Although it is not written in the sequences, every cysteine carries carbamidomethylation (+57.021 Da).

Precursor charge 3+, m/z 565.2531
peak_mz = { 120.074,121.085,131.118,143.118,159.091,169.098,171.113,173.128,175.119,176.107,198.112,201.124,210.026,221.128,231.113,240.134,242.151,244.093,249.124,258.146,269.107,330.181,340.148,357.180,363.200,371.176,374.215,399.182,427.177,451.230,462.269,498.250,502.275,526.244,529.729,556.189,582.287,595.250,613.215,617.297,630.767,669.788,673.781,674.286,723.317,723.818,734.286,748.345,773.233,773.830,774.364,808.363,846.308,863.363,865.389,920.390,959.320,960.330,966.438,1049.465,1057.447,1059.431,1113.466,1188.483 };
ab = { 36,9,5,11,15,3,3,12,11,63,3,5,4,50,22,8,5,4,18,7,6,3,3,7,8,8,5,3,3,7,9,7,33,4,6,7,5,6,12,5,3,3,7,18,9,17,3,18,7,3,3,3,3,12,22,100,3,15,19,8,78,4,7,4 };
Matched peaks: y(1) = 175.12, y(3) = 374.22, y(4) = 502.28, y(5) = 617.30, y(6) = 748.35, y(7) = 863.36, y(8) = 920.39, y(9) = 1057.45, y(10) = 1188.48, y(12)++ = 673.78, y(13)++ = 723.32, y(14)++ = 773.83, b(2) = 249.12, b(7) = 774.36, b(2)-H2O = 231.11, b(3)-H2O = 330.18, b(10)-H2O = 1059.43, a(2) = 221.13, internal-TV-CO = 173.13, internal-TV = 201.12, internal-VSA-H2O = 240.13, internal-DQ = 244.09, internal-VSA = 258.15, internal-MH = 269.11, internal-SAMH = 427.18
Best candidate: FTVSAMHGDMDQAQR
Confidence: confident, 99%
Molecular formula: C69H108N22O24S2 | Theoretical neutral mass: 1692.7348 Da | Mass error: +1.6 ppm | Bonds covered: 12 of 14 | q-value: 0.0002 | Protein: ATP-dependent RNA helicase eIF4A (SMACR_00367, A0A8S8ZRD4) | Species: Sordaria macrospora | Precursor neutral mass: 1692.737 Da | Cleavage: one end was not made by the enzyme

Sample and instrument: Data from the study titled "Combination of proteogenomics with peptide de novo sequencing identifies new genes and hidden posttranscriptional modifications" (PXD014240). The sample comes from Sordaria macrospora. Conditions of this sample: strain: R19027 (wild type); genotype: wild type; genome: PRJNA391581; material: mycelium; time: 7 days; medium: BMM liquid medium; method: trypsin digestion, pH 8. Digestion protease: trypsin.